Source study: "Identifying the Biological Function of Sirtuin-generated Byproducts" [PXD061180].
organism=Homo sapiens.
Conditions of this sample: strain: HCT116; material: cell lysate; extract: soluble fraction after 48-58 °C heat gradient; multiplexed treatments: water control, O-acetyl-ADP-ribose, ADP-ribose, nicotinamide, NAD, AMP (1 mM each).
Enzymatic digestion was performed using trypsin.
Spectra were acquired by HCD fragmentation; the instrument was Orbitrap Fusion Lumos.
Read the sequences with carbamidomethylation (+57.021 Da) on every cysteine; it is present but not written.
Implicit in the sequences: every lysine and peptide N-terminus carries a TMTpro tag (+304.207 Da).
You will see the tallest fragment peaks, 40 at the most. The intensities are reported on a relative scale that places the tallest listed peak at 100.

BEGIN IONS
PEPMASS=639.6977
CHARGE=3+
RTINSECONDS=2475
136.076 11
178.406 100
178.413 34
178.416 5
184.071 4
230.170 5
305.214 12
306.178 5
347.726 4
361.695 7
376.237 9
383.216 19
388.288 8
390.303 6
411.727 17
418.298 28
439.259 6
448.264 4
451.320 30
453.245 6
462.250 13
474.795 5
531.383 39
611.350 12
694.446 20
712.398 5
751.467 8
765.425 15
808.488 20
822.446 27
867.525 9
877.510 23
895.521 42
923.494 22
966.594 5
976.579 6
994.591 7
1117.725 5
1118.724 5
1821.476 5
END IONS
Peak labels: 451.320 is y1 +K, 611.350 is y2 +C, 306.178 is y2++, 765.425 is y4 +AT[Dehydrated], 383.216 is y4++, 822.446 is y5 +G, 411.727 is y5++, 923.494 is y6 +T, 462.250 is y6++, 418.298 is b1 +I, 531.383 is b2 +I, 694.446 is b3 +Y, 751.467 is b4 +G, 808.488 is b5 +G, 895.521 is b6 +S, 994.591 is b7 +V, 453.245 is y6-H2O++, 877.510 is b6-H2O, 976.579 is b7-H2O, 390.303 is a1, 867.525 is a6, 966.594 is a7, 136.076 is Y immonium, 305.214 is cleaved tag
Sequence: IIYGGSVTGAT[Dehydrated]CK
Confidence in the match: toss-up